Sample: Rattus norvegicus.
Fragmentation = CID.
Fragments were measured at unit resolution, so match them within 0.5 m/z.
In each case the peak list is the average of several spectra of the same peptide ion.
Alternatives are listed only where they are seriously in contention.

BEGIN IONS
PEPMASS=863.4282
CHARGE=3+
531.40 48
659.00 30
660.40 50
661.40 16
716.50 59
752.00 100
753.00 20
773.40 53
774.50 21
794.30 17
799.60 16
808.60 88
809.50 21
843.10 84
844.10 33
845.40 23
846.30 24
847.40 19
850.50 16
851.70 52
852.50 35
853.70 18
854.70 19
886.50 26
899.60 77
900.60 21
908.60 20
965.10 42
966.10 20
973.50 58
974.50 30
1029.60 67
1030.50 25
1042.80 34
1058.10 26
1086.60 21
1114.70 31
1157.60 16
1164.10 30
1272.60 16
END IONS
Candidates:
1. Q[-17.0265]GAAGHGGGSSLSHEDALSLLEGLVSR: 0.99
Modified residues: cyclisation to pyroglutamate on Q1
Formula: C108H174N34O40
Calculated mass: 2587.2627 Da
Backbone bonds with an ion: 12 of 26
Ions assigned:
ion	m/z
y5	531.40
y6	660.40
y7	773.40
y8	886.50
y9	973.50
y10	1086.60
y11	1157.60
y12	1272.60
y21²⁺	1042.80
b15²⁺	659.00
b16²⁺	716.50
b17²⁺	752.00
b18²⁺	808.60
b19²⁺	851.70
b20²⁺	908.60
b21²⁺	965.10
b22²⁺	1029.60
b23²⁺	1058.10
b24²⁺	1114.70
b25²⁺	1164.10
y6 13C	661.40
y7 13C	774.50
y9 13C	974.50